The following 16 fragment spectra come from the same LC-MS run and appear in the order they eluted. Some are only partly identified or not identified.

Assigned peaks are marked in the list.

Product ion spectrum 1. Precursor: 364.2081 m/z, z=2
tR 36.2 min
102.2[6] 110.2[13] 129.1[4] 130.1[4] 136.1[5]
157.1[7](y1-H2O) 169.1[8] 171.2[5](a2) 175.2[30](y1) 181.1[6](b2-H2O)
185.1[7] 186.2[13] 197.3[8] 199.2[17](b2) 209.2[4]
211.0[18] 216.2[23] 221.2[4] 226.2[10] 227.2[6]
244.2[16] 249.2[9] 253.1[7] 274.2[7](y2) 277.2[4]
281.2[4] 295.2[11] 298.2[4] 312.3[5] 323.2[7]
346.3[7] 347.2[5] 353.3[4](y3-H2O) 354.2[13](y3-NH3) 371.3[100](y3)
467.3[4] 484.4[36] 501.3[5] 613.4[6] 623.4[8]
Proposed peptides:
1) TPASPVR | 35%
2) another sequence or form | 65%

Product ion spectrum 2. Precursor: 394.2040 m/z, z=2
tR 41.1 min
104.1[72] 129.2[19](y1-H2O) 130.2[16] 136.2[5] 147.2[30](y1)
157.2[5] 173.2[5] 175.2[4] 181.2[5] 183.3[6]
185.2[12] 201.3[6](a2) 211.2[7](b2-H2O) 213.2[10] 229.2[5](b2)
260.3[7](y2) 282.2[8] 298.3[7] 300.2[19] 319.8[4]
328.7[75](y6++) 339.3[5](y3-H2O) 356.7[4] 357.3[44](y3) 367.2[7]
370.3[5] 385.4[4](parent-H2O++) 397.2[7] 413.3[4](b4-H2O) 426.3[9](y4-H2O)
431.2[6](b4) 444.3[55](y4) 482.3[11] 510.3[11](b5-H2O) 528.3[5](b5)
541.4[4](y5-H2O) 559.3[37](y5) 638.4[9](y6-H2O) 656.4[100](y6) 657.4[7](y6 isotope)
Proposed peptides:
1) MPDSPLK | 98%
Bonds covered: 6 of 6

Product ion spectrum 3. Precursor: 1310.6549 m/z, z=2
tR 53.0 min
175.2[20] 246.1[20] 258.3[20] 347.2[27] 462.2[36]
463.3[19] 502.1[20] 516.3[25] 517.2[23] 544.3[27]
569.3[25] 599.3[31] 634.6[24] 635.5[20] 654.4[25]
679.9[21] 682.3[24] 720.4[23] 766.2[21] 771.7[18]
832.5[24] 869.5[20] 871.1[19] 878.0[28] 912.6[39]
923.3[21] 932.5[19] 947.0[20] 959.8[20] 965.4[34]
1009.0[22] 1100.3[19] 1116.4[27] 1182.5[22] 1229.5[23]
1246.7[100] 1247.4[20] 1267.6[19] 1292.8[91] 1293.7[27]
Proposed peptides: unknown

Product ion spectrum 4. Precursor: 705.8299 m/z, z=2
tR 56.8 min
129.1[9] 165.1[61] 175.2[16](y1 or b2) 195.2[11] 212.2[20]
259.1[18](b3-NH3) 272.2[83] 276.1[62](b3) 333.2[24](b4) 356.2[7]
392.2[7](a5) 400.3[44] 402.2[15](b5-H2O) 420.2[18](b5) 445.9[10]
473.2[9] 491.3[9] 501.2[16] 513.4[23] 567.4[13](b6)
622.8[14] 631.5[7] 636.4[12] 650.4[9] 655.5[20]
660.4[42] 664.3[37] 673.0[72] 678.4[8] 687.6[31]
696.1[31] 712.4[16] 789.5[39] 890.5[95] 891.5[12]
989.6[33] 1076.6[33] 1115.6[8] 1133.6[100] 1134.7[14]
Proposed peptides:
1) SSTGSM(ox)LGLDPSSR | 65%
2) another sequence or form | 35%

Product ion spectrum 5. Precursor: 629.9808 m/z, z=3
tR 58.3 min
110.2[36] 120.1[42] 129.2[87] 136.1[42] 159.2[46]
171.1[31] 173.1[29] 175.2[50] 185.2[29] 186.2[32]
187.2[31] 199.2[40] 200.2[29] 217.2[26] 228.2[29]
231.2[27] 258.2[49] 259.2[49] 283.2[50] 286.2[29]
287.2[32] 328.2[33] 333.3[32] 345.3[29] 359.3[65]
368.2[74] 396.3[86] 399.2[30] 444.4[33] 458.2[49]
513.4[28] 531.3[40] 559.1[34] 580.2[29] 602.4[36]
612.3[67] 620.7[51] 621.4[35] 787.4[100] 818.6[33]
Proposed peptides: no confident match

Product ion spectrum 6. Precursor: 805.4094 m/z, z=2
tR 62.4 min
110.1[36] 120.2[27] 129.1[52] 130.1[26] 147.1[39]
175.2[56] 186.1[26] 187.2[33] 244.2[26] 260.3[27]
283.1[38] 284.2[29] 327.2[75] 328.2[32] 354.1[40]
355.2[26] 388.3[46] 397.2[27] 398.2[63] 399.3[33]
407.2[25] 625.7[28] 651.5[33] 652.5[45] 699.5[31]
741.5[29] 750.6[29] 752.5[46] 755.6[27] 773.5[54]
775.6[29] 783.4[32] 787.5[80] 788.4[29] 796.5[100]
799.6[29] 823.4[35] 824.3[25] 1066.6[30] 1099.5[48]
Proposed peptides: unidentified

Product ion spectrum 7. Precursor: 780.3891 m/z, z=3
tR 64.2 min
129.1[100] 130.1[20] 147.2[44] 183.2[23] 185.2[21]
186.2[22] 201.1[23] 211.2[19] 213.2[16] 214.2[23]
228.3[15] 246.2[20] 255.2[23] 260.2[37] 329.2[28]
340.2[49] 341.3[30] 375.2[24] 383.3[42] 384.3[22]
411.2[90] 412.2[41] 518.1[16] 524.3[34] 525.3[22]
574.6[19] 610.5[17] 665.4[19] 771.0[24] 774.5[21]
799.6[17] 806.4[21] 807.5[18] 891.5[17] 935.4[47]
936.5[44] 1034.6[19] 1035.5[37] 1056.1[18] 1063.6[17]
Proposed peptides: none found

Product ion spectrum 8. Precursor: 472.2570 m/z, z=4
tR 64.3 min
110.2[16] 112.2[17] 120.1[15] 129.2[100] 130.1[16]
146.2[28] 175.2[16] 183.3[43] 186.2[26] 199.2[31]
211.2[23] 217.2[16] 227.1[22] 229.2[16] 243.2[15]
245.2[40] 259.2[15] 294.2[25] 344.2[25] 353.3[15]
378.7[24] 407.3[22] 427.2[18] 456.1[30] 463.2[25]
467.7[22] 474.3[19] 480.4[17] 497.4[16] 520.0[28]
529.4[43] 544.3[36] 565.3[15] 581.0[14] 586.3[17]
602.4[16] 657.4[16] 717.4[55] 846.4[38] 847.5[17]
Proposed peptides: no reliable match

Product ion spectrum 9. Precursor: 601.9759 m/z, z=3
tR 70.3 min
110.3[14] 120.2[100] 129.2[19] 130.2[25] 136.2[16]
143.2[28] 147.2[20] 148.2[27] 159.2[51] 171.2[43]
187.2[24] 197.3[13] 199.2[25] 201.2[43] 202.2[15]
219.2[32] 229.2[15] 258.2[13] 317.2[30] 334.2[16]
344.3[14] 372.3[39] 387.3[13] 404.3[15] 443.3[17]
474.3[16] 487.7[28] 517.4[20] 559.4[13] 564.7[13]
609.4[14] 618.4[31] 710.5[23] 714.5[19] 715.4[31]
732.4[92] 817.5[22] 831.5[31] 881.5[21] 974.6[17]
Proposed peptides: unknown

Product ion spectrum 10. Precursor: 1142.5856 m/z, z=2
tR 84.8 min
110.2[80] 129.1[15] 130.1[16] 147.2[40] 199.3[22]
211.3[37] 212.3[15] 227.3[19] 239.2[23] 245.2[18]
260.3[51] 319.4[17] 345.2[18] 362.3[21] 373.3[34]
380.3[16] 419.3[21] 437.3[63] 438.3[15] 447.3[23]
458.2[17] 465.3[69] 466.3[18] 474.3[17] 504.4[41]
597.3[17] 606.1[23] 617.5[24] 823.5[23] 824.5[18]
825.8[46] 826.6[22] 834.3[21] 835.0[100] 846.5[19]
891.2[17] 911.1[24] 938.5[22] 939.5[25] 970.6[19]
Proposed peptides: not identified

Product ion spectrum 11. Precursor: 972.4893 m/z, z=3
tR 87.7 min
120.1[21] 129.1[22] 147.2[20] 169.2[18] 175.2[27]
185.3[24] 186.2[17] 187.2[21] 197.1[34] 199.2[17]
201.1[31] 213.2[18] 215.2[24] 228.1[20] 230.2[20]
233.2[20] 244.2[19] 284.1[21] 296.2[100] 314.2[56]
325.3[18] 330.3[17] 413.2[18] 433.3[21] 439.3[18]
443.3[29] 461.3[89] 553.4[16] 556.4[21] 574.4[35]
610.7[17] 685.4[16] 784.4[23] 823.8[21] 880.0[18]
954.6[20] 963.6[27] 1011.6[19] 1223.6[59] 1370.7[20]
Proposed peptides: no peptide assigned

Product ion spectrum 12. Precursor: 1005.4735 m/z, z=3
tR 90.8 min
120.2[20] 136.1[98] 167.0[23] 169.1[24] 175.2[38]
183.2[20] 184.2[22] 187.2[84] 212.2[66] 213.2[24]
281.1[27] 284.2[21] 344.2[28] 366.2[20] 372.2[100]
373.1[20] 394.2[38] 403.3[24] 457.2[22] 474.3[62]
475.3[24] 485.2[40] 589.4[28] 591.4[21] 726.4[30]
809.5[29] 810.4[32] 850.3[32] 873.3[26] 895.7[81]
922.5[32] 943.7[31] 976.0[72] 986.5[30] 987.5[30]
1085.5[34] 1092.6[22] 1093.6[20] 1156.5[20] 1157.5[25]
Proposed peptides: no confident match

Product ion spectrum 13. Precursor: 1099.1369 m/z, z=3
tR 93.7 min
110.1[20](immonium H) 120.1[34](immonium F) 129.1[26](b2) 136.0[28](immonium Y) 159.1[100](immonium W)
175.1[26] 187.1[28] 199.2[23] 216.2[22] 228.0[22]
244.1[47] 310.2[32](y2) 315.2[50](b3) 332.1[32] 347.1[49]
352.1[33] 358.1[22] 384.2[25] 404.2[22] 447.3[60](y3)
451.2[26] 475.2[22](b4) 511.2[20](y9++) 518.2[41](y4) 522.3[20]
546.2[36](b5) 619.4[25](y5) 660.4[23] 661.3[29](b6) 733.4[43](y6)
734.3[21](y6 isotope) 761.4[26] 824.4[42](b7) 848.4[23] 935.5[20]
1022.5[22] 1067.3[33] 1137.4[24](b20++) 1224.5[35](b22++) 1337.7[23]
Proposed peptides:
1) AGWC(cam)ADYNEPTSFLNTMLSDSSNNTAHYK selected as M+1 | 90%
Bonds covered: 13 of 28

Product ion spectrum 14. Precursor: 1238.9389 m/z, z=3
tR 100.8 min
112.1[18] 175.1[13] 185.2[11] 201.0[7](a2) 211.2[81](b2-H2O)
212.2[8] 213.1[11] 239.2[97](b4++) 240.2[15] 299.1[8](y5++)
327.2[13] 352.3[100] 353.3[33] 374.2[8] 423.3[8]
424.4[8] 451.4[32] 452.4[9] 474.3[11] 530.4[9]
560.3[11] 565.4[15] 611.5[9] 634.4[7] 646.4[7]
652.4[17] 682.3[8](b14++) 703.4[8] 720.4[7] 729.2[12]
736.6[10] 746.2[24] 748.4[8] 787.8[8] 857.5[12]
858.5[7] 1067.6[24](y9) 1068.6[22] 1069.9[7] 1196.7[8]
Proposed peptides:
1) DLTFGNGDPNSTSGFLVPGYYVFAKNRISTSDFK | 60%
2) another sequence or form | 40%

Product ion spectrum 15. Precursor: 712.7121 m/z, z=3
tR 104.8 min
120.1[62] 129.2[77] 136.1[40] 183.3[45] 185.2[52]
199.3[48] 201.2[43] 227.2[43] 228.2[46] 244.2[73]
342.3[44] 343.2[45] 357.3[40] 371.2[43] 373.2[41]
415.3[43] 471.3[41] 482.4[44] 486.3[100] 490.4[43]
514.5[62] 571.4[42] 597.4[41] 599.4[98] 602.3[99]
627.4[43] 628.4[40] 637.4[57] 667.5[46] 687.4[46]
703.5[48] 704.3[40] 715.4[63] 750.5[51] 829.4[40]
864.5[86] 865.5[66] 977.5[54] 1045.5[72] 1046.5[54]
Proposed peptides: unidentified

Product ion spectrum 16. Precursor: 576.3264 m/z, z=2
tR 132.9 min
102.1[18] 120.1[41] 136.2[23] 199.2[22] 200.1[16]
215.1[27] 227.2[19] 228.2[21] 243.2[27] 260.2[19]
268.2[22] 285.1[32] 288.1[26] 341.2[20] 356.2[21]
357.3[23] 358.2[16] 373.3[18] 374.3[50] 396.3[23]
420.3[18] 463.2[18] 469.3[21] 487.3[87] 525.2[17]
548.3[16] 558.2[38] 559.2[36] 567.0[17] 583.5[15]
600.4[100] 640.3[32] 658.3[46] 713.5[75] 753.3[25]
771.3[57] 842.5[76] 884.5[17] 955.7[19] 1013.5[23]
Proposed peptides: unidentified

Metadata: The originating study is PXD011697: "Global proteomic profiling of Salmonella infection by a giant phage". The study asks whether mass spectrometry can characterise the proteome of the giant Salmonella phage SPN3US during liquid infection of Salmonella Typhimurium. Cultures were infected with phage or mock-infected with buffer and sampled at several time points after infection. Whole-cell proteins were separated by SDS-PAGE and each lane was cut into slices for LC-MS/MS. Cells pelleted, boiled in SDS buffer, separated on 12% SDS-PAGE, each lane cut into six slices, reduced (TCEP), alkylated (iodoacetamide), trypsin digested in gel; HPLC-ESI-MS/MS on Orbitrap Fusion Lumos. Experimental condition: organism: Salmonella enterica serovar Typhimurium; material: cells; medium: M9CA medium with glucose. Digested with trypsin. The instrument in this experiment was Orbitrap Fusion Lumos. Fragment m/z values are accurate only to about 0.5.